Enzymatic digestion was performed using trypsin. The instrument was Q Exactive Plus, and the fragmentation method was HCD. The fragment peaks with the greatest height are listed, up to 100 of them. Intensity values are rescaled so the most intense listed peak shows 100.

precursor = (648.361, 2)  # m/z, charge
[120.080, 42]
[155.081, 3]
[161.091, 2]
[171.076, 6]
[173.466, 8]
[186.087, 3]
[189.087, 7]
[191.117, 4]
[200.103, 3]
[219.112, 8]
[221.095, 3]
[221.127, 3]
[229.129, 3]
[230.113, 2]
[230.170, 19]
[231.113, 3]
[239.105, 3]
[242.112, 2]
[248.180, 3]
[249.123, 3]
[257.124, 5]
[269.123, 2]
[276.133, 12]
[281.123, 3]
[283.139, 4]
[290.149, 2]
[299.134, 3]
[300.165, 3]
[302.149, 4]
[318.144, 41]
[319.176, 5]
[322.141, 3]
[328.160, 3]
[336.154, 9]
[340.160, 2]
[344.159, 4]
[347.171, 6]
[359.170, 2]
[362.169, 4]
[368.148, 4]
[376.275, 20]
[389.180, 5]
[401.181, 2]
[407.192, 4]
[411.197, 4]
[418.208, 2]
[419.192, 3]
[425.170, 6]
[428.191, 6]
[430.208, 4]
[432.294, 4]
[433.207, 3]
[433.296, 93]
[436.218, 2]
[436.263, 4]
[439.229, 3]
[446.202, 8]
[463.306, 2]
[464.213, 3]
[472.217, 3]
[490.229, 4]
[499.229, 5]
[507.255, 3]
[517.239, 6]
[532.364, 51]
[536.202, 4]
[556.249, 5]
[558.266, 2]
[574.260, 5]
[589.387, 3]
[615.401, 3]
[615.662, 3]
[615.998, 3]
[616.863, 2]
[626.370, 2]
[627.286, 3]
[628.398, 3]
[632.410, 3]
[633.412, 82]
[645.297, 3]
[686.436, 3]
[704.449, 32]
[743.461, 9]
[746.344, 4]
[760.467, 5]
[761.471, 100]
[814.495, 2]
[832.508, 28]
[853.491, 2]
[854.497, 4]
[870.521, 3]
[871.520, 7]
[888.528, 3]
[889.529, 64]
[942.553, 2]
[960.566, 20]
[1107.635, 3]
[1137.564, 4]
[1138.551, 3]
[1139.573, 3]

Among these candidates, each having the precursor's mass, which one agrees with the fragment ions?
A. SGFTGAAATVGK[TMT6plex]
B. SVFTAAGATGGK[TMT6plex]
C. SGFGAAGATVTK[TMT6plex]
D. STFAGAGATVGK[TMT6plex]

Choice D (STFAGAGATVGK[TMT6plex]). Ion types: b and y; matched: 5 for A, 2 for B, 1 for C and 14 for D.

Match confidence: near certain, 99%
Explained peaks: 120.080 (F immonium), 161.091 (a_2), 171.076 (b_2-H2O), 186.087 (GAG internal), 189.087 (b_2), 191.117 (FA-CO internal), 200.103 (AGA internal), 219.112 (FA internal), 221.127 (TF-CO internal), 230.113 (GAT internal), 230.170 (intact tag), 231.113 (TF-H2O internal), 249.123 (TF internal), 257.124 (AGAG internal), 276.133 (FAG internal), 318.144 (b_3-H2O), 336.154 (b_3), 347.171 (FAGA internal), 376.275 (y_1), 389.180 (b_4-H2O), 407.192 (b_4), 433.296 (y_2), 436.218 (a_5), 436.263 (y_8-H2O^2+), 446.202 (b_5-H2O), 464.213 (b_5), 517.239 (b_6-H2O), 532.364 (y_3), 574.260 (b_7-H2O), 615.401 (y_4-H2O), 633.412 (y_4), 645.297 (b_8-H2O), 686.436 (y_5-H2O), 704.449 (y_5), 743.461 (y_6-H2O), 746.344 (b_9-H2O), 761.471 (y_6), 814.495 (y_7-H2O), 832.508 (y_7), 871.520 (y_8-H2O), 889.529 (y_8), 942.553 (y_9-H2O), 960.566 (y_9), 1107.635 (y_10)